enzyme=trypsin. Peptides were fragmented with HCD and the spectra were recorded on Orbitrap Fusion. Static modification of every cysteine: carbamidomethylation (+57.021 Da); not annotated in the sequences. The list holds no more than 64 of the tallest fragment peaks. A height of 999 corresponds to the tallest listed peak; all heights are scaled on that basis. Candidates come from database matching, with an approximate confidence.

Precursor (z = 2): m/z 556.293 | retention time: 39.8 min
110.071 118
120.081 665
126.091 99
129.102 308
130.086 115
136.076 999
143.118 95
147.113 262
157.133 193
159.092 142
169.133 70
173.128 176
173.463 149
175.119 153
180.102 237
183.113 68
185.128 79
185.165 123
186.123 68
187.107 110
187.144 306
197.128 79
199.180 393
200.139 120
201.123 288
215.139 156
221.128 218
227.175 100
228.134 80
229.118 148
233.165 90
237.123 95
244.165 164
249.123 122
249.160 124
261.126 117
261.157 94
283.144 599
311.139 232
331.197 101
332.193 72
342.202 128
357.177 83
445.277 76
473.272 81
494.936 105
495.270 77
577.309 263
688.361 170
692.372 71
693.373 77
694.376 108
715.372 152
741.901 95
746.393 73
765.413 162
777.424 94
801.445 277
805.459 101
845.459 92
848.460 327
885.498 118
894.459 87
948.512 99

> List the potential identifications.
{"YFINELANK": "very high"}

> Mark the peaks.
y1: 147.113
y2: 261.157
y3: 332.193
y4: 445.277
y6: 688.361
y7: 801.445
y8: 948.512
b2: 311.139
y1-H2O: 129.102
y1-NH3: 130.086
a2: 283.144
internal-INE: 357.177
immonium F: 120.081
immonium Y: 136.076